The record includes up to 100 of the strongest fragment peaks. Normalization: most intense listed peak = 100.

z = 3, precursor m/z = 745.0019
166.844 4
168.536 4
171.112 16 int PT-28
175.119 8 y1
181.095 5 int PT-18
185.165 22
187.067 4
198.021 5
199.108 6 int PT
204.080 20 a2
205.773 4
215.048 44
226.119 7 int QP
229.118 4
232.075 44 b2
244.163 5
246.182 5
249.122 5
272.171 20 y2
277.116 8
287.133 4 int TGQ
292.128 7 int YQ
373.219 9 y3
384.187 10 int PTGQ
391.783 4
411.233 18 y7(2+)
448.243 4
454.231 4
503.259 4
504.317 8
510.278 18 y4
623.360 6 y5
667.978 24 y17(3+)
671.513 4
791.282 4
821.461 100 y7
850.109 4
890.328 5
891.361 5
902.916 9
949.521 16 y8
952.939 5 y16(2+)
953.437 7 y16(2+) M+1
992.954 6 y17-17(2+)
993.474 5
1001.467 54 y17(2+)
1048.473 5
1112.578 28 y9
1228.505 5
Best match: AC[Carbamidomethyl]PTGQC[Carbamidomethyl]C[Carbamidomethyl]SVYQPTLHTPR [near certain, 99%]
Elemental formula: C92H145N29O30S3; Precursor mass error: -1.6 ppm; Protein: Prokineticin domain-containing protein (TRIADDRAFT_64037, B3S063); Protein positions: 60-78

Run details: The specimen is from Trichoplax sp. H2. Conditions of this sample: material: whole animals. Digestion was done with trypsin. MS instrument: Q Exactive | fragmentation: HCD.